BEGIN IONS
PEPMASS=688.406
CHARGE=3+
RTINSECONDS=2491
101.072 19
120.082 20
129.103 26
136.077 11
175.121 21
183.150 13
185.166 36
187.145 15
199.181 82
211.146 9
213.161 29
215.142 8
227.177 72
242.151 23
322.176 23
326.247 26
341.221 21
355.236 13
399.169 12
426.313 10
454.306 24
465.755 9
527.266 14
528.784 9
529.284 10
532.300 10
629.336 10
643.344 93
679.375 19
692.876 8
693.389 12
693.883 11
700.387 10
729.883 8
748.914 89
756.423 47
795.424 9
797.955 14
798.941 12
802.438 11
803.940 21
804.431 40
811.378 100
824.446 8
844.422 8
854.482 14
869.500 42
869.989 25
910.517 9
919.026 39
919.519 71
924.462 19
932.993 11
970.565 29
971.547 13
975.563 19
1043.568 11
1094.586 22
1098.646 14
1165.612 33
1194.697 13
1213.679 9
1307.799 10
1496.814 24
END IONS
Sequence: LLVIQPWDKTILPEIER - 99%
Modifications: none
Formula: C97H159N23O26
Monoisotopic mass: 2062.1827 Da
Intensity explained: 53%
Bond coverage: 12 of 16
Residues whose order the peaks leave open: I4-Q5, P13-E16
Fragment annotation:
643.344	y5
748.914	y12++
199.181	a2
227.177	b2
756.423	y6
804.431	y13-NH3++
919.026	y15++
970.565	y8
326.247	b3
1496.814	y12
322.176	y5++
242.151	IQ internal
803.940	y13-H2O++
175.121	y1
975.563	y16++
101.072	imm(Q)
187.145	TI-CO internal
527.266	PWDK internal
1098.646	y9
1194.697	b10
183.150	LP-CO internal
399.169	PWD internal
700.387	y11++
1307.799	b11
1213.679	y10
910.517	y15-NH3++
211.146	LP internal
215.142	TI internal
Probably co-isolated: VLAGLIPDFYGGR, charge 2, m/z 689.38; its peaks: b2 213.161, b4 341.221, b5 454.306, y7 811.378, y8 924.462, y11 1165.612

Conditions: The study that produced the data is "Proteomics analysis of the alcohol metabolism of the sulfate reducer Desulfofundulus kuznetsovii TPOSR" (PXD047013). The sample was obtained from Desulfofundulus sp. TPOSR. Sample conditions: strain: TPOSR (DSM 110707); genome: GCF_011393055.1; material: cells; treatment: lactate (20 mM) as electron donor; time: mid-exponential phase. Digestion: trypsin. How were the spectra acquired? On Orbitrap Exploris 480, using HCD.